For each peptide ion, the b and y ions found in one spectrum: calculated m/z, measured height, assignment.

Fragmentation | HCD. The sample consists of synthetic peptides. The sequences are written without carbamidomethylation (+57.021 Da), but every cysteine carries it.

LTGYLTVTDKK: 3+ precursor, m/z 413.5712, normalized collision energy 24
• 138.108 : 4 y2++
• 147.113 : 5 y1
• 215.139 : 24 b2
• 246.145 : 2 y4++
• 275.208 : 15 y2
• 295.679 : 3 y5++
• 346.203 : 3 y6++
• 390.235 : 3 y3
• 402.745 : 7 y7++
• 435.224 : 8 b4
• 484.277 : 9 y8++
• 491.282 : 24 y4
• 512.787 : 84 y9++
• 548.308 : 4 b5
• 563.311 : 100 y10++
• 590.351 : 14 y5
• 649.356 : 3 b6
• 691.398 : 23 y6
• 804.483 : 9 y7

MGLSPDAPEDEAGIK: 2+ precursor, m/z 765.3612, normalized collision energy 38
• 147.113 : 86 y1
• 189.069 : 87 b2
• 260.197 : 11 y2
• 302.153 : 51 b3
• 317.218 : 20 y3
• 388.255 : 37 y4
• 389.185 : 17 b4
• 429.714 : 34 y8++
• 517.298 : 29 y5
• 571.272 : 25 y11++
• 632.325 : 21 y6
• 858.420 : 100 y8
• 929.457 : 47 y9
• 1044.484 : 23 y10
• 1141.537 : 56 y11

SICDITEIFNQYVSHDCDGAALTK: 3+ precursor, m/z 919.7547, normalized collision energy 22
• 201.123 : 74 b2
• 361.154 : 81 b3
• 361.245 : 10 y3
• 476.181 : 75 b4
• 560.340 : 27 y6
• 589.265 : 41 b5
• 690.313 : 16 b6
• 718.827 : 14 y13++
• 819.355 : 10 b7
• 839.878 : 18 y15++
• 913.412 : 58 y16++
• 932.439 : 11 b8
• 969.954 : 38 y17++
• 1034.476 : 31 y18++
• 1085.000 : 100 y19++
• 1141.542 : 27 y20++
• 1199.055 : 36 y21++
• 1279.070 : 40 y22++
• 1335.612 : 10 y23++
• 1484.673 : 10 b12

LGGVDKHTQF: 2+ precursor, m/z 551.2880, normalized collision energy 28
• 166.086 : 4 y1
• 171.113 : 15 b2
• 228.134 : 16 b3
• 294.145 : 16 y2
• 327.203 : 7 b4
• 354.195 : 1 b7++
• 388.190 : 2 y6++
• 395.193 : 10 y3
• 404.719 : 9 b8++
• 437.725 : 6 y7++
• 442.230 : 11 b5
• 466.235 : 43 y8++
• 468.749 : 100 b9++
• 494.746 : 86 y9++
• 532.251 : 10 y4
• 570.325 : 5 b6
• 660.346 : 10 y5
• 707.383 : 7 b7
• 775.373 : 24 y6
• 808.431 : 18 b8
• 874.442 : 3 y7
• 931.463 : 9 y8
• 936.490 : 2 b9
• 988.485 : 17 y9

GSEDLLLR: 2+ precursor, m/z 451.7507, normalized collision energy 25
• 145.061 : 33 b2
• 175.119 : 25 y1
• 257.689 : 4 y4++
• 274.103 : 4 b3
• 288.203 : 51 y2
• 379.724 : 4 y6++
• 389.130 : 11 b4
• 401.287 : 64 y3
• 423.240 : 7 y7++
• 502.214 : 7 b5
• 514.371 : 43 y4
• 615.298 : 3 b6
• 629.398 : 100 y5
• 728.383 : 1 b7
• 758.441 : 62 y6

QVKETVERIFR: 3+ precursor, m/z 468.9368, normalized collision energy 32
• 175.119 : 17 y1
• 296.190 : 4 y4++
• 322.187 : 4 y2
• 410.245 : 6 y6++
• 435.271 : 4 y3
• 460.769 : 34 y7++
• 525.291 : 65 y8++
• 589.338 : 100 y9++
• 615.846 : 2 b10++
• 638.872 : 9 y10++

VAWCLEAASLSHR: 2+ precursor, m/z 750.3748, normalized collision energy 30
• 171.113 : 10 b2
• 175.119 : 31 y1
• 312.178 : 13 y2
• 357.192 : 18 b3
• 399.210 : 21 y3
• 512.294 : 12 y4
• 517.223 : 11 b4
• 572.282 : 26 y10++
• 599.326 : 45 y5
• 630.307 : 3 b5
• 665.322 : 54 y11++
• 670.363 : 51 y6
• 700.841 : 20 y12++
• 741.400 : 96 y7
• 759.349 : 7 b6
• 870.443 : 100 y8
• 983.527 : 88 y9
• 1143.557 : 69 y10
• 1329.637 : 10 y11

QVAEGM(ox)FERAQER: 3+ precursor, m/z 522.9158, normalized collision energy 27
• 175.119 : 8 y1
• 228.134 : 6 b2
• 330.183 : 2 y5++
• 394.704 : 2 y6++
• 468.238 : 7 y7++
• 503.257 : 2 y4
• 541.756 : 4 y8++
• 570.267 : 79 y9++
• 634.788 : 46 y10++
• 670.307 : 100 y11++
• 719.841 : 7 y12++

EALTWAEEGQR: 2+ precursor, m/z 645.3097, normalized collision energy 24
• 175.119 : 7 y1
• 201.087 : 38 b2
• 314.171 : 19 b3
• 360.199 : 23 y3
• 415.219 : 26 b4
• 438.204 : 19 y7++
• 488.728 : 12 y8++
• 489.242 : 11 y4
• 545.270 : 14 y9++
• 618.284 : 41 y5
• 672.335 : 9 b6
• 689.321 : 100 y6
• 875.401 : 86 y7
• 976.448 : 73 y8
• 1089.532 : 17 y9

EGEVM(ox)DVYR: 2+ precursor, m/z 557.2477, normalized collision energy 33
• 175.119 : 28 y1
• 187.071 : 14 b2
• 316.114 : 21 b3
• 338.182 : 60 y2
• 350.160 : 9 y5++
• 399.694 : 22 y6++
• 415.182 : 1 b4
• 437.251 : 36 y3
• 464.216 : 1 y7++
• 492.726 : 1 y8++
• 552.278 : 99 y4
• 677.245 : 1 b6
• 699.313 : 100 y5
• 776.313 : 1 b7
• 798.381 : 31 y6
• 927.424 : 6 y7
• 984.445 : 5 y8

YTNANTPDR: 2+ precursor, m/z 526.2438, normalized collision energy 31
• 175.119 : 15 y1
• 265.118 : 41 b2
• 379.161 : 13 b3
• 387.199 : 23 y3
• 394.188 : 11 y7++
• 488.246 : 28 y4
• 602.289 : 41 y5
• 673.326 : 33 y6
• 787.369 : 100 y7
• 888.417 : 18 y8

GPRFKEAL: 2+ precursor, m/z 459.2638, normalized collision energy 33
• 132.102 : 53 y1
• 155.081 : 8 b2
• 203.139 : 44 y2
• 229.629 : 1 b4++
• 293.677 : 18 b5++
• 304.176 : 1 y5++
• 311.183 : 24 b3
• 332.182 : 2 y3
• 358.198 : 74 b6++
• 382.227 : 1 y6++
• 393.716 : 100 b7++
• 430.753 : 2 y7++
• 458.251 : 20 b4
• 460.277 : 2 y4
• 586.346 : 75 b5
• 607.345 : 2 y5
• 715.389 : 61 b6
• 763.446 : 3 y6
• 786.426 : 21 b7

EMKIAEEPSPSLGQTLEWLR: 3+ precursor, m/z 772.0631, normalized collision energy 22
• 175.119 : 11 y1
• 261.090 : 1 b2
• 288.203 : 8 y2
• 389.185 : 2 b3
• 409.232 : 3 y6++
• 473.261 : 5 y7++
• 474.282 : 15 y3
• 501.772 : 3 y8++
• 502.269 : 6 b4
• 508.242 : 5 b9++
• 556.768 : 2 b10++
• 558.314 : 6 y9++
• 573.307 : 6 b5
• 600.284 : 6 b11++
• 603.325 : 21 y4
• 650.356 : 100 y11++
• 656.826 : 8 b12++
• 685.337 : 10 b13++
• 693.872 : 2 y12++
• 702.349 : 11 b6
• 716.409 : 18 y5
• 742.399 : 34 y13++
• 749.366 : 9 b14++
• 799.890 : 10 b15++
• 806.920 : 8 y14++
• 817.457 : 24 y6
• 831.392 : 18 b7
• 856.432 : 5 b16++
• 920.953 : 5 b17++
• 945.515 : 13 y7
• 1002.537 : 50 y8
• 1015.477 : 31 b9
• 1027.549 : 7 y18++
• 1115.621 : 6 y9
• 1199.561 : 6 b11
• 1202.653 : 4 y10
• 1299.706 : 10 y11
• 1312.645 : 3 b12
• 1369.667 : 3 b13

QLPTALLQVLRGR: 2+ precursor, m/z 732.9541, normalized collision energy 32
• 175.119 : 11 y1
• 232.140 : 7 y2
• 242.150 : 14 b2
• 339.203 : 2 b3
• 612.383 : 100 y11++
• 624.372 : 2 b6
• 668.925 : 10 y12++
• 728.453 : 5 y6
• 841.537 : 3 y7
• 954.621 : 3 y8
• 1223.758 : 29 y11